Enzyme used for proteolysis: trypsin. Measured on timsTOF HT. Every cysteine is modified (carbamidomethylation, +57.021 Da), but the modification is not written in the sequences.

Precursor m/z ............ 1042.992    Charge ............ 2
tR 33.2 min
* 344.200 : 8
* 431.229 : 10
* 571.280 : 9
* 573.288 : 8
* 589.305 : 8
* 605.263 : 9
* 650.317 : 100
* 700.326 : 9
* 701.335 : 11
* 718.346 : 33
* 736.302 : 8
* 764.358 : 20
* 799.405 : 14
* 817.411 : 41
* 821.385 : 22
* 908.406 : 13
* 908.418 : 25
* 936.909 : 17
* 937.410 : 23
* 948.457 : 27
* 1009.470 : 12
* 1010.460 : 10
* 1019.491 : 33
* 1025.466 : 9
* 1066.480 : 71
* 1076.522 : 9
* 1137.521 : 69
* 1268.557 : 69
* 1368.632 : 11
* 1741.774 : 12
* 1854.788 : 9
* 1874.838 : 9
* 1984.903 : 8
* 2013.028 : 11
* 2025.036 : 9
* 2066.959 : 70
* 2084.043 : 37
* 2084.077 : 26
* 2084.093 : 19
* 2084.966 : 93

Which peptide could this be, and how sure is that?
VIMSGTEVMAGTSGNPNYEK [firm]

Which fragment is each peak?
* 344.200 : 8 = b_3
* 431.229 : 10 = b_4
* 571.280 : 9 = unassigned
* 573.288 : 8 = unassigned
* 589.305 : 8 = b_6
* 605.263 : 9 = unassigned
* 650.317 : 100 = y_5
* 700.326 : 9 = b_7-18
* 701.335 : 11 = unassigned
* 718.346 : 33 = b_7
* 736.302 : 8 = unassigned
* 764.358 : 20 = y_6
* 799.405 : 14 = b_8-18
* 817.411 : 41 = b_8
* 821.385 : 22 = y_7
* 908.406 : 13 = y_8
* 908.418 : 25 = unassigned
* 936.909 : 17 = y_18^2
* 937.410 : 23 = y_18^2 13C
* 948.457 : 27 = b_9
* 1009.470 : 12 = y_9
* 1010.460 : 10 = unassigned
* 1019.491 : 33 = b_10
* 1025.466 : 9 = unassigned
* 1066.480 : 71 = y_10
* 1076.522 : 9 = b_11
* 1137.521 : 69 = y_11
* 1268.557 : 69 = y_12
* 1368.632 : 11 = unassigned
* 1741.774 : 12 = y_17
* 1854.788 : 9 = y_18-18
* 1874.838 : 9 = unassigned
* 1984.903 : 8 = unassigned
* 2013.028 : 11 = unassigned
* 2025.036 : 9 = unassigned
* 2066.959 : 70 = unassigned
* 2084.043 : 37 = unassigned
* 2084.077 : 26 = unassigned
* 2084.093 : 19 = unassigned
* 2084.966 : 93 = p